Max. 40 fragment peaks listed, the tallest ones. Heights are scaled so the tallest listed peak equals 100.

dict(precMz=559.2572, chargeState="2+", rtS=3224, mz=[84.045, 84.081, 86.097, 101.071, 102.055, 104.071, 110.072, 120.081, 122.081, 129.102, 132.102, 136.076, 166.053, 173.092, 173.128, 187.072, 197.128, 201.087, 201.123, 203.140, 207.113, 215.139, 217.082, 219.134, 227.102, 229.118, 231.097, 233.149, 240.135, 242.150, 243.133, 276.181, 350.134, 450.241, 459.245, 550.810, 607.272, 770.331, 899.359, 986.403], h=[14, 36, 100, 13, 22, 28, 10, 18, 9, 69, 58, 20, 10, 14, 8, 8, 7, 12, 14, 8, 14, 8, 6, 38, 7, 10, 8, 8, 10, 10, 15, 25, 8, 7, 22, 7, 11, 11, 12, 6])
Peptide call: KEYADYESL, probability 0.70; alternatively ADYEATTFSI, probability 0.25
Fragment assignments, taking the likeliest candidate: 132.102 y1, 219.134 y2, 607.272 b5, 770.331 b6, 986.403 b8, 201.123 y2-H2O, 240.135 b2-H2O, 350.134 internal YAD, 84.045 Imm-E-H2O, 84.081 Imm-K-NH3, 86.097 Imm-L/I, 102.055 Imm-E, 136.076 Imm-Y

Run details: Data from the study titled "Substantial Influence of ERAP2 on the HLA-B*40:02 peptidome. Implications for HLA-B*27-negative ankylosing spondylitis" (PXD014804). This one is from Homo sapiens. Experimental condition: strain: HMy2.C1R transfected with HLA-B*40:02; material: B lymphoblastoid cells; extract: HLA class I-bound peptides (W6/32 immunoaffinity, acid elution). Which protease was used? None; the peptides were measured undigested. The instrument in this experiment was Q Exactive; ions were fragmented by HCD.